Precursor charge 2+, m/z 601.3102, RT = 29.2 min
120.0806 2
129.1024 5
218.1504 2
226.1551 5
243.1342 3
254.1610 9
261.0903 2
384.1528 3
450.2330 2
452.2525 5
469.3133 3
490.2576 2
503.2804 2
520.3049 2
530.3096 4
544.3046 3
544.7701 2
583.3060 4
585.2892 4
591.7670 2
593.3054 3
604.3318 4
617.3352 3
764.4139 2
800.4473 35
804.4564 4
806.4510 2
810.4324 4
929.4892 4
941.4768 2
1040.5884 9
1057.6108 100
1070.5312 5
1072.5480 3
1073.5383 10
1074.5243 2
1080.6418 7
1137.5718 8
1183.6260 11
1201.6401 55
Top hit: KPEETPKMEL (confidence 0.90)
Modifications: none
Elemental formula: C52H88N12O18S
Calculated monoisotopic mass: 1200.6060 Da
Cleavages seen: 5 of 9
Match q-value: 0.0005
Protein match: Telomere-associated protein RIF1 (RIF1, Q5UIP0)
Position in protein: 1883-1892
Neutral mass: 1200.606 Da
Residues whose order the peaks leave open: K1-P2, E3-T5, P6-K7
Peak identities: 617.3352: y5; 226.1551: b2; 585.2892: b5; 810.4324: b7; 941.4768: b8; 1070.5312: b9; 243.1342: y2-H2O

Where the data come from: Derived from Homo sapiens. The peptides were measured without protease digestion. Instrument | Q Exactive.